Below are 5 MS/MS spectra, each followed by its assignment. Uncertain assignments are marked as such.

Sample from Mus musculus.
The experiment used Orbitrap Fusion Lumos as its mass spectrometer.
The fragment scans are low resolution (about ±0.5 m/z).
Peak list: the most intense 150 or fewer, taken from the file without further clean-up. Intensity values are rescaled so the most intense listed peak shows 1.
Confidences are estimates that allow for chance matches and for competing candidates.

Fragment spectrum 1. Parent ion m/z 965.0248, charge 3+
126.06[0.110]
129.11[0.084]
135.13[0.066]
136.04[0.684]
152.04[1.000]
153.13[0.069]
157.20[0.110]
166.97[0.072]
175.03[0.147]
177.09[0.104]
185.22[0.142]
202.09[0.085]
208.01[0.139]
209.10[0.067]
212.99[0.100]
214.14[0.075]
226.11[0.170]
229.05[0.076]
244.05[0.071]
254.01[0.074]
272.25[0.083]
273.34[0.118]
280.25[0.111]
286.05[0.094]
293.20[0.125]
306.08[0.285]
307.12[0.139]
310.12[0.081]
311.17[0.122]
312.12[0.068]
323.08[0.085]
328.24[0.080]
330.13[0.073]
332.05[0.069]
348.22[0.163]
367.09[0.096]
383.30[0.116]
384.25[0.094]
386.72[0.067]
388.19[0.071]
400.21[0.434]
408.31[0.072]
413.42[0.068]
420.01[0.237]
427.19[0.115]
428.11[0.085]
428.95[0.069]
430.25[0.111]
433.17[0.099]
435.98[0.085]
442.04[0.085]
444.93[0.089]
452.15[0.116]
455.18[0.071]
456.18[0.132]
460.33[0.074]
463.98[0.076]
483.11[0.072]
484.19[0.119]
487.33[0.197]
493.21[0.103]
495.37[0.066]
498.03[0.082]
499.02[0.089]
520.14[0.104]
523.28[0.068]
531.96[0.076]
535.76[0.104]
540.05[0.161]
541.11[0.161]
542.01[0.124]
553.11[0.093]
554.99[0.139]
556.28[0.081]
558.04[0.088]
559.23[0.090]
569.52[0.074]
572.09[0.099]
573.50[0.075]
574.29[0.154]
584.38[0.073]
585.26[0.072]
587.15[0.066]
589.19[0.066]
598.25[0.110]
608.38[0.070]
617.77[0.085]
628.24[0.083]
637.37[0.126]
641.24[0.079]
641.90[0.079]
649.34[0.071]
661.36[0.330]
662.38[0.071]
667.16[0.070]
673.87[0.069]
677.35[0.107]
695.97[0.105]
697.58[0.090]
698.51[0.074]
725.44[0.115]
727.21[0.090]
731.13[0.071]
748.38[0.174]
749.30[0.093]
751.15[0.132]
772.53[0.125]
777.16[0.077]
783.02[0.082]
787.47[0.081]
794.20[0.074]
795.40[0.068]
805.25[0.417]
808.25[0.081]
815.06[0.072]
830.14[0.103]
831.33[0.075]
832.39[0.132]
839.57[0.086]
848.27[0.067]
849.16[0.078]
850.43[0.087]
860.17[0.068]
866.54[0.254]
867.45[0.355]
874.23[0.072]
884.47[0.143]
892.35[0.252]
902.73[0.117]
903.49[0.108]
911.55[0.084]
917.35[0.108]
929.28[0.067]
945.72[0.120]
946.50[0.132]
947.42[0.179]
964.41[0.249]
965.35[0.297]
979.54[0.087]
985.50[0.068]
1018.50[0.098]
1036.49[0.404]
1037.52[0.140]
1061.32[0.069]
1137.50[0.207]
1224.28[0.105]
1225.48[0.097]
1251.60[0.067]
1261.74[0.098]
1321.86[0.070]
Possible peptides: unassigned

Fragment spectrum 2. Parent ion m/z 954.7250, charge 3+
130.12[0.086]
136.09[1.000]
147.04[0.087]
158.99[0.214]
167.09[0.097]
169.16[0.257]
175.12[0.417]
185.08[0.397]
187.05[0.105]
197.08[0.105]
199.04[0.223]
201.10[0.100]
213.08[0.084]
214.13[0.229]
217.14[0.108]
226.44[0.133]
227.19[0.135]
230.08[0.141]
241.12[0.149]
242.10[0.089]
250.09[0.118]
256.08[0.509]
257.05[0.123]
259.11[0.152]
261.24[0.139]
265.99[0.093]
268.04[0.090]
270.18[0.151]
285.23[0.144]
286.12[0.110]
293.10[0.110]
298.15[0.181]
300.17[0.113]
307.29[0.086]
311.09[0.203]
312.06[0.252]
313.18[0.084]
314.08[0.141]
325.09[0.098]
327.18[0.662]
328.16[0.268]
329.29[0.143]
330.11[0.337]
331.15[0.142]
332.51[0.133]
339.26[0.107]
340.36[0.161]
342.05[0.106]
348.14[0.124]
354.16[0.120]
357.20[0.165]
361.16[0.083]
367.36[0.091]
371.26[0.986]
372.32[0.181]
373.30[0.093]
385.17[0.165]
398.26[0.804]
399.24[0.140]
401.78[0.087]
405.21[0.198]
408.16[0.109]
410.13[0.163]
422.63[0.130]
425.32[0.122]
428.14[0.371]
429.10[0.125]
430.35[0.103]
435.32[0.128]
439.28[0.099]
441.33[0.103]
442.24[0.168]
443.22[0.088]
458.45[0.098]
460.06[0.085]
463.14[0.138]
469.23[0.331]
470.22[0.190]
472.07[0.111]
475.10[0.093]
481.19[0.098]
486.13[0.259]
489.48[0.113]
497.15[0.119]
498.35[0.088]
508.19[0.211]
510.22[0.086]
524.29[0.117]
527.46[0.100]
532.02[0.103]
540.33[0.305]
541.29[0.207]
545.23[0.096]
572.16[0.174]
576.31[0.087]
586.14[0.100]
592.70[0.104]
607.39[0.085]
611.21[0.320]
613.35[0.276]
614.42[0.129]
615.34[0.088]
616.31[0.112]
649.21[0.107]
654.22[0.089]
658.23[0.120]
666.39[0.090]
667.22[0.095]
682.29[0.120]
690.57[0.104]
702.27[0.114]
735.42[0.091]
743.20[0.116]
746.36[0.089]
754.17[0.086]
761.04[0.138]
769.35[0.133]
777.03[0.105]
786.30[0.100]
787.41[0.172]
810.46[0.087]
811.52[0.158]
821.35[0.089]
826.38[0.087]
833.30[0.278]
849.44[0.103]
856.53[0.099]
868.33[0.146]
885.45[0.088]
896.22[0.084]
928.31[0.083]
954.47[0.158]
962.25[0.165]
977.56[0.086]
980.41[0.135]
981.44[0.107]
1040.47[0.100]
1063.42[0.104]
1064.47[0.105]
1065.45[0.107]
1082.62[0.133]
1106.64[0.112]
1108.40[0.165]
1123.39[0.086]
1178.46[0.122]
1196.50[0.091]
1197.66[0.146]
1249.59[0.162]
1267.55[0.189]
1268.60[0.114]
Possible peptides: {"[+42.0106]-AAAAAAAAAAGDSDSWDADT[+79.9663]FSMEDPVR": "45%", "[+42.0106]-AAAAAAAAAAGDSDS[+79.9663]WDADTFSMEDPVR": "30%", "[+42.0106]-AAAAAAAAAAGDS[+79.9663]DSWDADTFSMEDPVR": "15%", "[+42.0106]-AAAAAAAAAAGDSDSWDADTFS[+79.9663]MEDPVR": "5%"}
Annotated peaks (top candidate): 175.12 (y1 +R) | 371.26 (y3 +PV) | 615.34 (y5 +ED) | 746.36 (y6 +M) | 833.30 (y7 +S) | 980.41 (y8 +F) | 868.33 (y14^2+) | 185.08 (b2 +[+42.0106]-AA) | 256.08 (b3 +A) | 327.18 (b4 +A) | 398.26 (b5 +A) | 469.23 (b6 +A) | 540.33 (b7 +A) | 611.21 (b8 +A) | 682.29 (b9 +A) | 810.46 (b11 +AG) | 354.16 (y3-NH3) | 1178.46 (y10-H3PO4) | 1249.59 (y11-H3PO4) | 167.09 (b2-H2O) | 1197.66 (y22^2+ or b25-H3PO4^2+) | 158.99 (immonium W) | 372.32 (y3 isotope) | 399.24 (b5 isotope) | 981.44 (y8 isotope)

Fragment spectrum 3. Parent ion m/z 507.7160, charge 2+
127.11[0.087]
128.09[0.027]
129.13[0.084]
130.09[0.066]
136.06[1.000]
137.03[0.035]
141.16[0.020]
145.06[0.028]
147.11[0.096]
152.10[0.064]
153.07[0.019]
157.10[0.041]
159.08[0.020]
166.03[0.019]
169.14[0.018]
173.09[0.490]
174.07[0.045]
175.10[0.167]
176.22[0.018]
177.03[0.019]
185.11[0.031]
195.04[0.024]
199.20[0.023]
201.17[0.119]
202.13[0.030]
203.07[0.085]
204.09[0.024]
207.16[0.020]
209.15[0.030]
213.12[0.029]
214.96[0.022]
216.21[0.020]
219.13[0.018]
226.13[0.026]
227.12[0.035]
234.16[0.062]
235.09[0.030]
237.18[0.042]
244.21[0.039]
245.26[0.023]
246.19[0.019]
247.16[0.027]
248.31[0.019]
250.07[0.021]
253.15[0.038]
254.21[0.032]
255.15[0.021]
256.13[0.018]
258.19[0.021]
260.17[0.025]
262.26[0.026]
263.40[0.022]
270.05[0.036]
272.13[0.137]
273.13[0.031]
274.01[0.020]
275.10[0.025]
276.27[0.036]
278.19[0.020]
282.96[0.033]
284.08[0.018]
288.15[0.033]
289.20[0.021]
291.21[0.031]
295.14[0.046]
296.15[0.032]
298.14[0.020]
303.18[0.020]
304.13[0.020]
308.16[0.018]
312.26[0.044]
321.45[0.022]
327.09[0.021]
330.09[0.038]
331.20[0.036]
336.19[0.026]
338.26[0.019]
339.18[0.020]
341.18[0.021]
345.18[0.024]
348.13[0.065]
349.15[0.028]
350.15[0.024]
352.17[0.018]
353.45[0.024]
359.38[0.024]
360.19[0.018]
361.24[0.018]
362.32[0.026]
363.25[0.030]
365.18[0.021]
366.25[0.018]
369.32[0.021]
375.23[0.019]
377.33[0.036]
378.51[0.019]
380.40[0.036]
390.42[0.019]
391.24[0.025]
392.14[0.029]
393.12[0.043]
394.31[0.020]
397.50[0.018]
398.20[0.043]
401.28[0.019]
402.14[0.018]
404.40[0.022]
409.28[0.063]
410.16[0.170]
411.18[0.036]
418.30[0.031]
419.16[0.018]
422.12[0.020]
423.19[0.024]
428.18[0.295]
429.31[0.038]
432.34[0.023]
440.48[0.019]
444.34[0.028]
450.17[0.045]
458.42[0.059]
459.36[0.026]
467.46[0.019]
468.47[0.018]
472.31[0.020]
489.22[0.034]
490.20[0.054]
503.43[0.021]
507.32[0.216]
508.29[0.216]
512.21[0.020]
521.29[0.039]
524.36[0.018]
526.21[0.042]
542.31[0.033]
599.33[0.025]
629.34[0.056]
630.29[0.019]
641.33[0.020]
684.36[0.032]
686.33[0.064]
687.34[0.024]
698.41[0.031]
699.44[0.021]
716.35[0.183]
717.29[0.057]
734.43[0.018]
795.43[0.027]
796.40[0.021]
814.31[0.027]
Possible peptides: {"SLSSNPS[+79.9663]SR": "65%", "SLSSNPSS[+79.9663]R": "35%"}
Annotated peaks (top candidate): 175.10 (y1 +R) | 526.21 (y4 +PS[+79.9663]S) | 814.31 (y7 +SSN) | 201.17 (b2 +SL) | 288.15 (b3 +S) | 489.22 (b5 +SN) | 428.18 (y4-H3PO4) | 542.31 (y5-H3PO4) | 629.34 (y6-H3PO4) | 716.35 (y7-H3PO4) | 173.09 (a2) | 260.17 (a3) | 630.29 (y6-H3PO4 isotope) | 717.29 (y7-H3PO4 isotope)

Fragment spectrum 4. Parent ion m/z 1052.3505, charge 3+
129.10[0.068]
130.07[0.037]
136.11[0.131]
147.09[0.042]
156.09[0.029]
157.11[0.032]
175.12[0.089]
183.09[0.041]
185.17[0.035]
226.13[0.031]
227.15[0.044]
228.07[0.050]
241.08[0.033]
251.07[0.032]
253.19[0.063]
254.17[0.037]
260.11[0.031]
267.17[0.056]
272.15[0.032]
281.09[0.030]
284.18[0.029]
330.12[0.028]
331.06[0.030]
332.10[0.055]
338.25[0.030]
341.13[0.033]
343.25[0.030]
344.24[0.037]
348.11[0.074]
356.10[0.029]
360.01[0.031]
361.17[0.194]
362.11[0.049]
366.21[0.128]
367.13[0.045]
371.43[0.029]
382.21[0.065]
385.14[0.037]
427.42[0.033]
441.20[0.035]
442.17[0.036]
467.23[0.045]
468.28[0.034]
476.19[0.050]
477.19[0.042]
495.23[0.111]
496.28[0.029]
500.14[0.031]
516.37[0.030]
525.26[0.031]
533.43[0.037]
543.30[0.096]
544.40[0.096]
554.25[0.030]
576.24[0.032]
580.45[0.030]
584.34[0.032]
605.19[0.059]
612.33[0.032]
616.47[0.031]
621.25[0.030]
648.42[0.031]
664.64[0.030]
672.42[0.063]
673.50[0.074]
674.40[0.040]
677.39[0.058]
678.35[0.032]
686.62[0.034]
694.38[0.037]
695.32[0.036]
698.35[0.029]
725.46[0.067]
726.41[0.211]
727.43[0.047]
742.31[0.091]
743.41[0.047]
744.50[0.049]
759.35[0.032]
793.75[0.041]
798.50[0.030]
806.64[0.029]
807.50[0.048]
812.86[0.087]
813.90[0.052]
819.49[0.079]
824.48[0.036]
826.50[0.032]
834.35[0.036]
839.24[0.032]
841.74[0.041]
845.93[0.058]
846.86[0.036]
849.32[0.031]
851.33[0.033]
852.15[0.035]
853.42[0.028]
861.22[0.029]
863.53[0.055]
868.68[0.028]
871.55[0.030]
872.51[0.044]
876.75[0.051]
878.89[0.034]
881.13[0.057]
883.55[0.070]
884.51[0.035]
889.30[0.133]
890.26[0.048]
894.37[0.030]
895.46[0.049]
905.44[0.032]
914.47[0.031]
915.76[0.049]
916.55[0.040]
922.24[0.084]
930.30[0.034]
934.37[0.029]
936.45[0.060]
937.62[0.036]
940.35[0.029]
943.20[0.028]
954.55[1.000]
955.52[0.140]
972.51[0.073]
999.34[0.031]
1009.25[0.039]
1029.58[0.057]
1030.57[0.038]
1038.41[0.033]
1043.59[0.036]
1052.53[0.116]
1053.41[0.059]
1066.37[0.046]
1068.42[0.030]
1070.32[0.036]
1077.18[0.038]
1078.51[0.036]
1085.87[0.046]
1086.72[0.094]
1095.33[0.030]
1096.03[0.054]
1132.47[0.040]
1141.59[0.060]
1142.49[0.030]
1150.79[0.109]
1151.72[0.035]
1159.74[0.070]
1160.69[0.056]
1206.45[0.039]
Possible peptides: {"LDHELS[+79.9663]LDRES[+79.9663]EAGT[+79.9663]GS[+79.9663]S[+79.9663]EHEDGER": "99%"}
Protein match: DmX-like protein 2 (Dmxl2, Q8BPN8)
Location: 446-470
Taxon: Mus musculus
Annotated peaks: 175.12 (y1 +R) | 361.17 (y3 +GE) | 476.19 (y4 +D) | 605.19 (y5 +E) | 742.31 (y6 +H) | 1038.41 (y8 +S[+79.9663]E) | 366.21 (b3 +LDH) | 495.23 (b4 +E) | 940.35 (y8-H3PO4) | 905.44 (b8-H3PO4) | 362.11 (y3 isotope) | 367.13 (b3 isotope) | 496.28 (b4 isotope) | 743.41 (y6 isotope)

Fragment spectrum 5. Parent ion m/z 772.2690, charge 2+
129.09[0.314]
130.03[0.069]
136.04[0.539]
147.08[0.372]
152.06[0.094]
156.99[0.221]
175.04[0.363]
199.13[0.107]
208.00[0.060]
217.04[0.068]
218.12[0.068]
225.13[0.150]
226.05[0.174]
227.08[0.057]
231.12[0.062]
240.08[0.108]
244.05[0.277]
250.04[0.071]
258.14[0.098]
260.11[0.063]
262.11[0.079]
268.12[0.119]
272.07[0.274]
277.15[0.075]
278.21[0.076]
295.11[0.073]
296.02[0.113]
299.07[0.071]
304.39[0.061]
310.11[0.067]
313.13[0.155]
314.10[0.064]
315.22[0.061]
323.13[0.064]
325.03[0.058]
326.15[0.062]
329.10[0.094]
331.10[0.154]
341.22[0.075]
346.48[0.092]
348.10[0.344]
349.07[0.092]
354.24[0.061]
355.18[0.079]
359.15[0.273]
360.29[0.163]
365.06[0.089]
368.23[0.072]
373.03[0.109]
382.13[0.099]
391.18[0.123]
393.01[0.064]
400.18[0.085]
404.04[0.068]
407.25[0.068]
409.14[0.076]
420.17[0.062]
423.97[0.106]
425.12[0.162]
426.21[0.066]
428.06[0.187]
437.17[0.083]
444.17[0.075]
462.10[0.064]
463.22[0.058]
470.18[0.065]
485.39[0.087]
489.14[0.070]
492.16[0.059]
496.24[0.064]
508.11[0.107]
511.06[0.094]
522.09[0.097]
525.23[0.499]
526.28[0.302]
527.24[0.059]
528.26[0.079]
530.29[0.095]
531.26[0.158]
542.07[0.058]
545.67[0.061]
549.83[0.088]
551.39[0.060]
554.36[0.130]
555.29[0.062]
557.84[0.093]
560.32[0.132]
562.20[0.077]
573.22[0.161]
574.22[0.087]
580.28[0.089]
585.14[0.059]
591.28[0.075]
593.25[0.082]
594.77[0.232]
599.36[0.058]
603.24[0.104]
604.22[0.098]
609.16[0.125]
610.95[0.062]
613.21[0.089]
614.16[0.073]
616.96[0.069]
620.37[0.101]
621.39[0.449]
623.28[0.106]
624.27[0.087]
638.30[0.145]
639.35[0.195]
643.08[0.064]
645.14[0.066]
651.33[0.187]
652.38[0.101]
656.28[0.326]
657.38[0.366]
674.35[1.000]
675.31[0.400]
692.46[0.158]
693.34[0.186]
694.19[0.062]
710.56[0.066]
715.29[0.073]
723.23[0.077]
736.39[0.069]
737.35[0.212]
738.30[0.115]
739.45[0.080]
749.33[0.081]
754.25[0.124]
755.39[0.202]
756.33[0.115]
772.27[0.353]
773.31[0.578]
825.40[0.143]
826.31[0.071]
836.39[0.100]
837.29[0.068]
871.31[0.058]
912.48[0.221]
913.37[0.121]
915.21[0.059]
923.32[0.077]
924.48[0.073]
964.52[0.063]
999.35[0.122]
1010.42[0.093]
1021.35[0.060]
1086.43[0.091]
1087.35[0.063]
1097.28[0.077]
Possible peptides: {"SSSSSSSSGS[+79.9663]PS[+79.9663]PSR": "60%", "SSSSSSSSGS[+79.9663]PSPS[+79.9663]R": "20%", "SS[+79.9663]SSSSSSGSPS[+79.9663]PSR": "5%"}
Protein match: RNA-binding protein with serine-rich domain 1 (Rnps1, Q99M28)
Location: 114-128
Taxon: Mus musculus
Annotated peaks (top candidate): 359.15 (y3 +PSR) | 623.28 (y5 +PS[+79.9663]) | 1021.35 (y9) | 754.25 (b9) | 341.22 (y3-H2O) | 428.06 (y4-H3PO4) | 508.11 (y4-H2O) | 525.23 (y5-H3PO4) | 749.33 (y7-H3PO4) | 836.39 (y8-H3PO4) | 923.32 (y9-H3PO4) | 1010.42 (y10-H3PO4) | 1097.28 (y11-H3PO4) | 331.10 (b4-H2O) | 736.39 (b9-H2O) | 147.08 (a2) | 156.99 (b2-H2O or y1-H2O) | 175.04 (y1 or b2) | 244.05 (b3-H2O or y2-H2O) | 837.29 (y8-H3PO4 isotope)